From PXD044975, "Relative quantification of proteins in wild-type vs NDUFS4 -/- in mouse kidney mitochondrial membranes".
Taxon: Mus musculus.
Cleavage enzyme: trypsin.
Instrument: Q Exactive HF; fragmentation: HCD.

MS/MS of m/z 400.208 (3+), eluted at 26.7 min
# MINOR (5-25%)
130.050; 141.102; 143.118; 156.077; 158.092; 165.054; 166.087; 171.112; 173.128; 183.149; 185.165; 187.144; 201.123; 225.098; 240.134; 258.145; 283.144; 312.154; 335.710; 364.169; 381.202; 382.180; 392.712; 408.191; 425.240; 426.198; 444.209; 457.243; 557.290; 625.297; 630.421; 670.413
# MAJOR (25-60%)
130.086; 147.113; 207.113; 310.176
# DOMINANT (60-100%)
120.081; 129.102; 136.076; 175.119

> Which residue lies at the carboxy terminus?
That is lysine (K).

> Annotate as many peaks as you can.
147.113 = y1 +K; 310.176 = y2 +Y; 457.243 = y3 +F; 258.145 = b2 +KE; 444.209 = b4 +EG; 557.290 = b5 +L; 129.102 = y1-H2O; 130.086 = y1-NH3; 625.297 = y5-NH3; 240.134 = b2-H2O; 426.198 = b4-H2O; 143.118 = int GL-CO; 171.112 = int GL; 120.081 = Imm-F; 136.076 = Imm-Y

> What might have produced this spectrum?
KEEGLNAFYK
How sure: very high

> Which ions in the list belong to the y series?
y1, y2 and y3.

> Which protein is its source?
Solute carrier family 25 member 3 (Slc25a3, Q8VEM8), residues 204 to 213.

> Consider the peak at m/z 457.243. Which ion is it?
The signal at m/z 457.243 is annotated y3: the last 3 residues (FYK), charge 1+.

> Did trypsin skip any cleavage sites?
1: after K1.